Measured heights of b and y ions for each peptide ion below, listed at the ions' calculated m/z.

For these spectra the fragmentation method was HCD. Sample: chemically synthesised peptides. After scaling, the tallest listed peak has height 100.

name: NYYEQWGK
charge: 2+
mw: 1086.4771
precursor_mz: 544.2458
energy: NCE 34
ions:
- [147.113, 25.7, "y1"]
- [204.134, 34.4, "y2"]
- [278.114, 15.9, "b2"]
- [390.214, 70.2, "y3"]
- [441.177, 9.9, "b3"]
- [518.272, 25.5, "y4"]
- [570.219, 3.4, "b4"]
- [647.315, 51.9, "y5"]
- [810.378, 100.0, "y6"]
- [973.441, 8.0, "y7"]

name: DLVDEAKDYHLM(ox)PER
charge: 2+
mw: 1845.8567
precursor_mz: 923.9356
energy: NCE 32
ions:
- [175.119, 38.2, "y1"]
- [229.118, 100.0, "b2"]
- [328.187, 26.5, "b3"]
- [401.214, 85.3, "y3"]
- [443.214, 20.6, "b4"]
- [548.250, 26.5, "y4"]
- [572.256, 17.7, "b5"]
- [602.793, 14.7, "y9²⁺"]
- [638.311, 29.4, "y10²⁺"]
- [643.293, 11.8, "b6"]
- [661.334, 20.6, "y5"]
- [702.832, 23.5, "y11²⁺"]
- [760.346, 23.5, "y12²⁺"]
- [798.393, 26.5, "y6"]
- [809.880, 20.6, "y13²⁺"]
- [866.422, 14.7, "y14²⁺"]
- [886.415, 32.3, "b8"]
- [961.456, 38.2, "y7"]
- [1049.479, 14.7, "b9"]
- [1076.483, 44.1, "y8"]
- [1186.537, 14.7, "b10"]
- [1204.578, 29.4, "y9"]
- [1275.615, 11.8, "y10"]
- [1299.622, 17.7, "b11"]
- [1404.658, 8.8, "y11"]
- [1519.685, 11.8, "y12"]

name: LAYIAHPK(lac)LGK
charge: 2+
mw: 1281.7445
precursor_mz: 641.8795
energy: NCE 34
ions:
- [147.113, 19.5, "y1"]
- [185.128, 24.4, "b2"]
- [204.134, 13.3, "y2"]
- [317.218, 11.8, "y3"]
- [348.192, 39.8, "b3"]
- [376.227, 6.9, "y6²⁺"]
- [411.745, 4.8, "y7²⁺"]
- [461.276, 4.2, "b4"]
- [468.287, 11.6, "y8²⁺"]
- [517.334, 9.9, "y4"]
- [532.313, 4.1, "b5"]
- [549.819, 25.0, "y9²⁺"]
- [585.338, 10.0, "y10²⁺"]
- [614.387, 100.0, "y5"]
- [669.372, 8.5, "b6"]
- [751.446, 20.8, "y6"]
- [822.483, 53.8, "y7"]
- [935.567, 26.4, "y8"]
- [966.541, 8.3, "b8"]
- [1079.625, 2.9, "b9"]
- [1098.631, 21.5, "y9"]
- [1136.646, 1.7, "b10"]
- [1169.668, 10.5, "y10"]

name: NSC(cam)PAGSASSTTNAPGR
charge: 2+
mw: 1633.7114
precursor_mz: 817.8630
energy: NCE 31
ions:
- [202.082, 8.0, "b2"]
- [329.193, 24.0, "y3"]
- [362.113, 36.0, "b3"]
- [400.230, 7.0, "y4"]
- [637.310, 38.0, "y14²⁺"]
- [716.369, 8.0, "y7"]
- [717.326, 21.0, "y15²⁺"]
- [803.401, 13.0, "y8"]
- [890.433, 21.0, "y9"]
- [961.470, 20.0, "y10"]
- [1048.502, 13.0, "y11"]
- [1105.523, 32.0, "y12"]
- [1176.560, 8.0, "y13"]
- [1273.613, 100.0, "y14"]
- [1433.644, 7.0, "y15"]

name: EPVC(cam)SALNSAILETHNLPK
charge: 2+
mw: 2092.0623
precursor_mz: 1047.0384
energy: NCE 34
ions:
- [147.113, 51.5, "y1"]
- [227.103, 25.0, "b2"]
- [244.166, 100.0, "y2"]
- [326.171, 33.1, "b3"]
- [357.250, 23.9, "y3"]
- [471.293, 40.6, "y4"]
- [608.352, 42.4, "y5"]
- [709.399, 55.5, "y6"]
- [838.442, 72.4, "y7"]
- [951.526, 73.6, "y8"]
- [1064.610, 41.4, "y9"]
- [1135.647, 26.1, "y10"]
- [1222.679, 39.6, "y11"]
- [1336.722, 79.0, "y12"]
- [1449.806, 37.6, "y13"]
- [1607.875, 30.6, "y15"]

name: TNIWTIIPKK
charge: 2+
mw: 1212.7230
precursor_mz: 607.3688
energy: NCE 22
ions:
- [147.113, 8.0, "y1"]
- [216.098, 100.0, "b2"]
- [275.208, 3.0, "y2"]
- [329.182, 57.0, "b3"]
- [372.261, 78.0, "y3"]
- [443.281, 2.0, "y7²⁺"]
- [485.345, 21.0, "y4"]
- [499.823, 20.0, "y8²⁺"]
- [515.261, 15.0, "b4"]
- [556.845, 9.0, "y9²⁺"]
- [616.309, 8.0, "b5"]
- [699.476, 45.0, "y6"]
- [729.393, 9.0, "b6"]
- [842.477, 12.0, "b7"]
- [885.556, 70.0, "y7"]
- [998.640, 24.0, "y8"]

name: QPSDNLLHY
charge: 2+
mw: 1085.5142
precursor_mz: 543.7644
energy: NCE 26
ions:
- [182.081, 23.0, "y1"]
- [319.140, 100.0, "y2"]
- [431.209, 17.0, "y7²⁺"]
- [432.224, 56.0, "y3"]
- [453.227, 17.0, "b8²⁺"]
- [479.735, 18.0, "y8²⁺"]
- [545.308, 35.0, "y4"]
- [659.351, 38.0, "y5"]
- [774.378, 22.0, "y6"]
- [861.410, 73.0, "y7"]
- [905.448, 8.0, "b8"]